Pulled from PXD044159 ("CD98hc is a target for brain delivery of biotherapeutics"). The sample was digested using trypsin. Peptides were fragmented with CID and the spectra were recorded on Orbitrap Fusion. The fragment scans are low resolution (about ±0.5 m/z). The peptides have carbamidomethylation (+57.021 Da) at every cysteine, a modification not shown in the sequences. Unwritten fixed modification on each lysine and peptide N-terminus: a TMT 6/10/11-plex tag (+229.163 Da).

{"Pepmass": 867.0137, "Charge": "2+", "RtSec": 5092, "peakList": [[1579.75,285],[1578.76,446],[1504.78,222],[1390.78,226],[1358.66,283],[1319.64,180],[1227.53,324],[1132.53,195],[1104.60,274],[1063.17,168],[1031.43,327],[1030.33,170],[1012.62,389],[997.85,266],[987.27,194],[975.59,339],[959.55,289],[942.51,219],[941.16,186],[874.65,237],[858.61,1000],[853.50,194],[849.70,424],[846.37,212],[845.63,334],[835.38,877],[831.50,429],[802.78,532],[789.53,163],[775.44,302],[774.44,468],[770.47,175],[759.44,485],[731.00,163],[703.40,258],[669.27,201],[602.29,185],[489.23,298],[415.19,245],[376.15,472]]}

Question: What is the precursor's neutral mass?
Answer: Neutral mass = 2 × (m/z − 1.00728) = 1732.013 Da.

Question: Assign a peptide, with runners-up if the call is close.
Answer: NASQETVATILK
Confidence: almost certain
Also possible: none

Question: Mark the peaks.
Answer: y1 +K 376.15, y2 +L 489.23, y4 +TI 703.40, y5 +A 774.44, b2 +NA 415.19, b5 +SQE 759.44, b7 +TV 959.55, b8 +A 1030.33, b10-NH3 1227.53, y3 or a4 602.29, y5 isotope 775.44

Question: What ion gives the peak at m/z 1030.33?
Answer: m/z 1030.33 = b8; the first 8 residues (NASQETVA), charge 1+.